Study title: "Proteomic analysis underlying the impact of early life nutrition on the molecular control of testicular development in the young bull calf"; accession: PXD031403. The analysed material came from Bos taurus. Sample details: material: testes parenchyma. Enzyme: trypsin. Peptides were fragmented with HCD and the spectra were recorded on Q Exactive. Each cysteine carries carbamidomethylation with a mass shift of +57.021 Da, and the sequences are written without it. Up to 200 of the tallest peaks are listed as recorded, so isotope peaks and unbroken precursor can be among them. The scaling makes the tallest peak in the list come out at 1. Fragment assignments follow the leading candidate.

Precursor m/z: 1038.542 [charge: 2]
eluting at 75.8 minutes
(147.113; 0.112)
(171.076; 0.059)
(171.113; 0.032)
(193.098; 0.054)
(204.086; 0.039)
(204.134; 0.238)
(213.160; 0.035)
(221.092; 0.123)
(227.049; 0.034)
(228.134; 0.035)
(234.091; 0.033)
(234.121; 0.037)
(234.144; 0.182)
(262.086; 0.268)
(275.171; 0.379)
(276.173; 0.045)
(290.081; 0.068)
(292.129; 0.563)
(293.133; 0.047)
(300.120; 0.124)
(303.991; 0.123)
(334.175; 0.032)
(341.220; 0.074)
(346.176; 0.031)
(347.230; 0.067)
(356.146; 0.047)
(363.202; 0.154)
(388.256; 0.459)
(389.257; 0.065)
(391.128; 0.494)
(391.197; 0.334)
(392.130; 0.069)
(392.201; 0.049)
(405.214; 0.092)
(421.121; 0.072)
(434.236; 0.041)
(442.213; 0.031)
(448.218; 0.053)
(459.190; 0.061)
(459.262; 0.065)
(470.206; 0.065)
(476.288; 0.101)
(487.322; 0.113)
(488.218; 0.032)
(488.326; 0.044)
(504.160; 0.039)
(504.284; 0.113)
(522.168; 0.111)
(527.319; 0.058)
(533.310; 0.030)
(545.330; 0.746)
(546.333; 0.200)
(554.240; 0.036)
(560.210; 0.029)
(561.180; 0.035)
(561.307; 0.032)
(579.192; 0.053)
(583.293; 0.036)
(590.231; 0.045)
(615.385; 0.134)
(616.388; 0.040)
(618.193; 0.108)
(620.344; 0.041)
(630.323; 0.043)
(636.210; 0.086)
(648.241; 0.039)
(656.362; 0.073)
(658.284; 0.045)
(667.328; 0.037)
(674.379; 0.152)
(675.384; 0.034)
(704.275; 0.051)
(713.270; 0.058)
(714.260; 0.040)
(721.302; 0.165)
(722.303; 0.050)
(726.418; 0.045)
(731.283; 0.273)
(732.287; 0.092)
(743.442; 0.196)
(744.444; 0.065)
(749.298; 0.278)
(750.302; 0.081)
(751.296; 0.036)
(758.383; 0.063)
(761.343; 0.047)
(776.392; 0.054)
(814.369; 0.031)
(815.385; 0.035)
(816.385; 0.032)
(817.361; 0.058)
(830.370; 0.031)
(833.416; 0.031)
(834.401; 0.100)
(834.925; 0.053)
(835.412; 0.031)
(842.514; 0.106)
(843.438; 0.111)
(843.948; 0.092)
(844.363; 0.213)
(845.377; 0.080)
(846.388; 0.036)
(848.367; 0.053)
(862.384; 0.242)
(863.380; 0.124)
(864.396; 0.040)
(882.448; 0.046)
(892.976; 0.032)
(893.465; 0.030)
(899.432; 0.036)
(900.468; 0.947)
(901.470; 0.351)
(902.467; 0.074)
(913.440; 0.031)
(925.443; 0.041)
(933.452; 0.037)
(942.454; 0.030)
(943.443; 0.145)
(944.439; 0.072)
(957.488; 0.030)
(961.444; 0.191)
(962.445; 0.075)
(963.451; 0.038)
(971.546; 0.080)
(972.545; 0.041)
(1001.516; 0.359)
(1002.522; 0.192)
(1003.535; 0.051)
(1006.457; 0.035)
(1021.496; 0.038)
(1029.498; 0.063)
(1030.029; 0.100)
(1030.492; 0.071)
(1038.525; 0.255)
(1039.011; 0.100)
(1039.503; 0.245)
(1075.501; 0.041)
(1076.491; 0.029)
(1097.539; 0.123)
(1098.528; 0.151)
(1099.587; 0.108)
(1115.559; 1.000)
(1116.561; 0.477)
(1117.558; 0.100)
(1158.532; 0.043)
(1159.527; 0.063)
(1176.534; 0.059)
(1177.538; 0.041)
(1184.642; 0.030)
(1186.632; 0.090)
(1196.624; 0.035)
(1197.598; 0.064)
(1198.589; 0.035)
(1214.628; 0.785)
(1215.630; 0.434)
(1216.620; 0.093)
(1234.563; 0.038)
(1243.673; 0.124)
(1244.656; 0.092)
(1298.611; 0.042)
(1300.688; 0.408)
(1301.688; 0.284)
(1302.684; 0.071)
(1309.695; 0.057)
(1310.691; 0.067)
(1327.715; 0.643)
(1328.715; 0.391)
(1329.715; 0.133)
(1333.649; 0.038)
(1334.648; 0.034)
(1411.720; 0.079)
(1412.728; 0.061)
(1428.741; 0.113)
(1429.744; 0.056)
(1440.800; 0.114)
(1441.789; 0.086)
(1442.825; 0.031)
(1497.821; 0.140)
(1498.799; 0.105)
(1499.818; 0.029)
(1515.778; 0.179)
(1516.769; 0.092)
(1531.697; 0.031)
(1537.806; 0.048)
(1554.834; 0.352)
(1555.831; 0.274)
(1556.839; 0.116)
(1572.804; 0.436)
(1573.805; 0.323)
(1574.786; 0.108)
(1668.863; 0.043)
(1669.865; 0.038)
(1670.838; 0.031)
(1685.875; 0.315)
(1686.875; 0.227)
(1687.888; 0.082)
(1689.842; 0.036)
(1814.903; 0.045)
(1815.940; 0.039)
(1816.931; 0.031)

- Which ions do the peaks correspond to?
  147.11: y1 | 193.10: a2 | 204.13: y2 | 221.09: b2 | 275.17: y3 | 276.17: y3 iso1 | 292.13: b3 | 293.13: b3 iso1 | 334.18: internal YAV | 341.22: internal QVL | 363.20: a4 | 388.26: y4 | 389.26: y4 iso1 | 391.20: b4 | 392.20: b4 iso1 | 476.29: a5 | 487.32: y5 | 488.33: y5 iso1 | 504.28: b5 | 533.31: a6 | 561.31: b6 | 615.39: y6 | 616.39: y6 iso1 | 630.32: b7-H2O | 726.42: y7-NH3 | 743.44: y7 | 744.44: y7 iso1 | 758.38: y15++ | 776.39: b8 | 833.42: b9 | 834.93: y17-NH3++ | 842.51: y8 | 843.44: y17++ | 892.98: y18++ | 971.55: y9 | 972.55: y9 iso1 | 1001.52: y20-NH3++ | 1030.03: parent-NH3++ | 1186.63: y11 | 1234.56: b13 | 1243.67: y12 | 1300.69: y13 | 1301.69: y13 iso1 | 1302.68: y13 iso2 | 1333.65: b14 | 1334.65: b14 iso1 | 1411.72: y14-NH3 | 1412.73: y14-NH3 iso1 | 1428.74: y14 | 1429.74: y14 iso1 | 1515.78: y15 | 1516.77: y15 iso1 | 1572.80: y16 | 1573.81: y16 iso1 | 1668.86: y17-NH3 | 1669.87: y17-NH3 iso1 | 1670.84: b17-H2O | 1685.88: y17 | 1686.88: y17 iso1 | 1687.89: y17 iso2

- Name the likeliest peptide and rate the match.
  GYAVLGSQGGSQEVQQVLAGK
Confidence in the match: almost certain
Further peaks fit a co-eluting peptide: TCEMGGLLVNTPEEPTLSK/2 at m/z 1038.51, with 234.14: y2 | 262.09: b2 | 347.23: y3 | 391.13: b3 | 522.17: b4 | 545.33: y5 | 579.19: b5 | 636.21: b6 | 749.30: b7 | 862.38: b8 | 900.47: y8 | 961.44: b9 | 1115.56: y10 | 1176.53: b11 | 1214.63: y11 | 1327.72: y12 | 1440.80: y13 | 1497.82: y14 | 1554.83: y15